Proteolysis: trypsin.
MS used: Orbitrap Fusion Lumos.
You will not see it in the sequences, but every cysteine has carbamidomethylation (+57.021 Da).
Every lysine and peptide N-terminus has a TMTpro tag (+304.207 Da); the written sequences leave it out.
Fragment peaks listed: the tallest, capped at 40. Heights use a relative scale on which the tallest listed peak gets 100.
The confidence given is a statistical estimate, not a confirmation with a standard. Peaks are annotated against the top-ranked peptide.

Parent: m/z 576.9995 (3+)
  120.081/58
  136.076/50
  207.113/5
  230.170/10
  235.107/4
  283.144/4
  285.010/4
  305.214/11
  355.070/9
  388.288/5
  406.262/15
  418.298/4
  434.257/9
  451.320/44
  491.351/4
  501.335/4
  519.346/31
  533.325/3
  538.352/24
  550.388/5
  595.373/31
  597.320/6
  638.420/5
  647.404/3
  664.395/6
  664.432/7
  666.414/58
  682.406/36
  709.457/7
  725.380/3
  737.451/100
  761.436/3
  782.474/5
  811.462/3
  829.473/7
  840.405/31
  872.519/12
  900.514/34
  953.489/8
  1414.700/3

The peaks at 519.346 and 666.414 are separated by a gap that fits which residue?
Spacing 147.068 -> phenylalanine (F), residue mass 147.068.

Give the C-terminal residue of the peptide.
Lysine, written K.

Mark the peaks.
451.320 -> y1 +K | 538.352 -> y2 +S | 595.373 -> y3 +G | 682.406 -> y4 +S | 829.473 -> y5 +F | 406.262 -> b1 +T | 519.346 -> b2 +I | 666.414 -> b3 +F | 737.451 -> b4 +A | 900.514 -> b5 +Y | 664.395 -> y4-H2O | 811.462 -> y5-H2O | 501.335 -> b2-H2O | 491.351 -> a2 | 638.420 -> a3 | 709.457 -> a4 | 872.519 -> a5 | 207.113 -> AY-CO internal | 235.107 -> AY internal | 120.081 -> F immonium | 136.076 -> Y immonium | 305.214 -> tag ion

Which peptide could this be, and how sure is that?
TIFAYFSGSK
Match confidence: secure

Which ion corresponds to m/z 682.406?
Peak m/z 682.406 -> y4: the last 4 residues (SGSK), charge 1+.

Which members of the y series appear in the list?
y1, y2, y3, y4 and y5.

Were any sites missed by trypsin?
The peptide contains none.

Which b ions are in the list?
b1, b2, b3, b4 and b5.